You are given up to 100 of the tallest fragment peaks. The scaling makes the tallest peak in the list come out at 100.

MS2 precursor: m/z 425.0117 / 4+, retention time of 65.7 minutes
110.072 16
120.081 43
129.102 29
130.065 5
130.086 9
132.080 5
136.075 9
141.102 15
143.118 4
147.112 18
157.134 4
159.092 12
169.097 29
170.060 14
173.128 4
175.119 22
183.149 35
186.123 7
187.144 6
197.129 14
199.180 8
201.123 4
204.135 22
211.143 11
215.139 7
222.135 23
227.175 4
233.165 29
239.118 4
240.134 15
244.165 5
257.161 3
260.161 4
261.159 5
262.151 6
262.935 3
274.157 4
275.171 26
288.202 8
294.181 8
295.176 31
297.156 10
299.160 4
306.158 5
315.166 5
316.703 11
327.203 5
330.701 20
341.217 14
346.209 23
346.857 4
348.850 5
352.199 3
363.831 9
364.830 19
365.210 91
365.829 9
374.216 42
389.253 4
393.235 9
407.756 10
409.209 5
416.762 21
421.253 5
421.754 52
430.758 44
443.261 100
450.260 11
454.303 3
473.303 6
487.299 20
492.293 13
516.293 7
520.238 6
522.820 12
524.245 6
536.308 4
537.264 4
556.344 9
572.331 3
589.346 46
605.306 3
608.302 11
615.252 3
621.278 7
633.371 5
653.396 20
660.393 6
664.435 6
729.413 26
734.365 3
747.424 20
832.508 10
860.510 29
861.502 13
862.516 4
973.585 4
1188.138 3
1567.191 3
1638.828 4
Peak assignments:
- y1, 147.11
- y2, 204.14
- y3, 275.17
- y4, 346.21
- y5, 443.26
- y5++, 222.14
- y6, 556.34
- y7, 653.40
- y7++, 327.20
- b3, 393.24
- b4, 450.26
- b5++, 274.16
- b6, 660.39
- b6++, 330.70
- b7, 747.42
- b7++, 374.22
- b8, 860.51
- b8++, 430.76
- b9, 973.59
- b9++, 487.30
- b10++, 522.82
- y1-H2O, 129.10
- y1-NH3, 130.09
- y2-H2O, 186.12
- y3-H2O, 257.16
- b2-NH3++, 120.08
- b7-H2O, 729.41
- b7-H2O++, 365.21
- b8-H2O++, 421.75
- int AP-CO, 141.10
- int AP, 169.10
- int LS-CO, 173.13
- int PL-CO, 183.15
- int LL-CO, 199.18
- int LS, 201.12
- int PL, 211.14
- int LL, 227.18
- int PAA, 240.13
- int PAAG, 297.16
- imm H, 110.07
Putative peptide: RVHGPLSLLAPLPAAGK (confidence 99%)
PTMs: none | Chemical formula: C78H133N23O19 | Calculated mass: 1696.0148 Da | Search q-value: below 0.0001 | Protein match: Zinc finger protein 579 (ZNF579, Q8NAF0) | Taxon: Homo sapiens | Precursor neutral mass: 1696.018 Da | Order taken from the database: R1-H3

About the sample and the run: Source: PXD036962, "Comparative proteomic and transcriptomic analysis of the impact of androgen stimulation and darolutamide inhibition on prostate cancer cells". The biological source of the sample is Homo sapiens. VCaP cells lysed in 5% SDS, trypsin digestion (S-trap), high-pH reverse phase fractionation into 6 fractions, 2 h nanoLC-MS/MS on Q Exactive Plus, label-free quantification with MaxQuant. Recorded for this sample: strain: VCaP; material: prostate cancer cell line. The proteins had been digested by trypsin. Instrument and fragmentation method: Q Exactive Plus, HCD.